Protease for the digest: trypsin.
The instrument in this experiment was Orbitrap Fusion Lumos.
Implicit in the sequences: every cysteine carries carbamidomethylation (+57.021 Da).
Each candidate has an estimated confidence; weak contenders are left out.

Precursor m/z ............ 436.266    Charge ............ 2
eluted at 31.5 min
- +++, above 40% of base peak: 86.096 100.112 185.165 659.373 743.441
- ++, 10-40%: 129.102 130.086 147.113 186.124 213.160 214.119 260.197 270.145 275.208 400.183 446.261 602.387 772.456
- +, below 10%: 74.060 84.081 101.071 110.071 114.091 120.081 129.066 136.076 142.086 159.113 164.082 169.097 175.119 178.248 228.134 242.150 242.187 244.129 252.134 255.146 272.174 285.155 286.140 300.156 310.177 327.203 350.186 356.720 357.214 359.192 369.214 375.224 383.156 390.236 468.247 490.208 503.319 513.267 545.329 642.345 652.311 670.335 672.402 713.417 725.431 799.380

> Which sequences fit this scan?
VLNVADLK
ID confidence: 99%

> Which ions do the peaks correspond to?
y1 at 147.113, y2 at 260.197, y3 at 375.224, y4 at 446.261, y5 at 545.329, y6 at 659.373, y7 at 772.456, b2 at 213.160, b3 at 327.203, y1-H2O at 129.102, y1-NH3 at 130.086, y2-H2O at 242.187, y3-H2O at 357.214, y6-NH3 at 642.345, b3-NH3 at 310.177, a2 at 185.165, internal-NV-CO at 186.124, internal-NV at 214.119, internal-LN at 228.134, internal-NVA at 285.155, internal-VAD at 286.140, internal-ADL at 300.156, internal-NVAD at 400.183, immonium K-NH3 at 84.081, immonium L/I at 86.096

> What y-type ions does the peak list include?
y1, y2, y3, y4, y5, y6 and y7.

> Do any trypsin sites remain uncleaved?
Zero.